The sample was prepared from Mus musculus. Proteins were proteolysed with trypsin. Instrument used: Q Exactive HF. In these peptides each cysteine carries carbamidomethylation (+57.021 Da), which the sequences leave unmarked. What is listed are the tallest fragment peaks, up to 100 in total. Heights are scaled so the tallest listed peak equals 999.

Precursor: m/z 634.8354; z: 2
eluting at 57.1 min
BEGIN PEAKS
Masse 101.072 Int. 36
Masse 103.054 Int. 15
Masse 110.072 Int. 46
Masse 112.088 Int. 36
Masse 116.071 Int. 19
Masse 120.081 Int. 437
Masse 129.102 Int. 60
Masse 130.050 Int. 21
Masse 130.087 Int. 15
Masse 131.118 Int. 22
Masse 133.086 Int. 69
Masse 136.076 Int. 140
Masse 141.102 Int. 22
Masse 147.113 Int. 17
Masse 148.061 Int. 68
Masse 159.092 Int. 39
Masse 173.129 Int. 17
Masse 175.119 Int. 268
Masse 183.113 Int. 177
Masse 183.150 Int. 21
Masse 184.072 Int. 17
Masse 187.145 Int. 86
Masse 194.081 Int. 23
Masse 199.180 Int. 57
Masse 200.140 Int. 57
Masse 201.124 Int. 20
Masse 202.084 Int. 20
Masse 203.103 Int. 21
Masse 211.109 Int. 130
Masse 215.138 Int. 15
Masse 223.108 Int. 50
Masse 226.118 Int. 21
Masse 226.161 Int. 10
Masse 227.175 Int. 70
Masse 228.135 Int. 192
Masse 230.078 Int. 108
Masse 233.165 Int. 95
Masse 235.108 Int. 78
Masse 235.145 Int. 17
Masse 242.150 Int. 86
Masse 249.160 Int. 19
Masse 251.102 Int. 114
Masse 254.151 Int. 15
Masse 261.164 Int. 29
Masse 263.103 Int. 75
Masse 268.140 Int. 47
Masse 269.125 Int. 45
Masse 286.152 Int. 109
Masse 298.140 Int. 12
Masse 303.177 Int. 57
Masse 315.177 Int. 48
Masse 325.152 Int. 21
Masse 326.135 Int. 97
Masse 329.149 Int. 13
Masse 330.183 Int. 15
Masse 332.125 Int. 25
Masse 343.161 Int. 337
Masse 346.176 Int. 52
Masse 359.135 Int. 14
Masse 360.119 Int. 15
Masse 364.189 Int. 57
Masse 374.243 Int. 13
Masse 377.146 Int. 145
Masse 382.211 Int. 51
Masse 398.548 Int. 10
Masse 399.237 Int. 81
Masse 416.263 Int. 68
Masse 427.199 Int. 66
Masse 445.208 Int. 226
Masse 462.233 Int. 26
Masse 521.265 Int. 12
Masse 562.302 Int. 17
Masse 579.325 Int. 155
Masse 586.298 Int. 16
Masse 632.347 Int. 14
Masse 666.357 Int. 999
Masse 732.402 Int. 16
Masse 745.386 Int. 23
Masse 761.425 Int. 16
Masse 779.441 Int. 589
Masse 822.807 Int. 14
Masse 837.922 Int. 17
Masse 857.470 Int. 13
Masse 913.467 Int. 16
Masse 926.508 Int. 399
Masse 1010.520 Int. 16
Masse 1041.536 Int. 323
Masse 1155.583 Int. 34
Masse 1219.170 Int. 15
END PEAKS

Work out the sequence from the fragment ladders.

The precursor is at m/z 634.8354, its charge is 2+, and its neutral mass is 1267.656 Da.

y ladder from the C-terminus, baseline water + proton = 19.018:
y1 175.119: +156.101 = R
y2 303.177: +128.058 = Q
y3 416.263: +113.086 = L/I
y4 579.325: +163.062 = Y
y5 666.357: +87.032 = S
y6 779.441: +113.084 = L/I
y7 926.508: +147.067 = F
y8 1041.536: +115.028 = D
y9 1155.583: +114.047 = N
Between the last y ion and the whole peptide (MH+): 113.08 = L/I

Here is the b series, read from the N-terminus and starting from a proton (1.007):
b2 228.135: +227.128 = a gap that fits A + R, or L/I + N, or Q + V (order open)
b3 343.161: +115.026 = D

Answer: the peptide is LNDFISYLQR, with calculated mass 1267.656 Da. Note that the steps do not separate L from I.

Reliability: 99%
Annotated peaks: immonium Q = 101.072, immonium R-NH3 = 112.088, immonium F = 120.081, immonium Y = 136.076, int. IS-CO = 173.129, y1 = 175.119, int. IS-H2O = 183.113, a2 = 200.140, int. IS = 201.124, int. ND-CO = 202.084, b2-NH3 = 211.109, int. SY-CO = 223.108, b2 = 228.135, int. ND = 230.078, int. DF-CO = 235.108, int. LQ = 242.150, int. SY = 251.102, int. DF = 263.103, y2-NH3 = 286.152, y2 = 303.177, b3-H2O = 325.152, b3-NH3 = 326.135, b3 = 343.161, int. ISY-H2O = 346.176, int. ISY = 364.189, int. NDF = 377.146, y3-NH3 = 399.237, y3 = 416.263, y4-NH3 = 562.302, y4 = 579.325, y5 = 666.357, y6-H2O = 761.425, y6 = 779.441, y7 = 926.508, y8 = 1041.536, y9 = 1155.583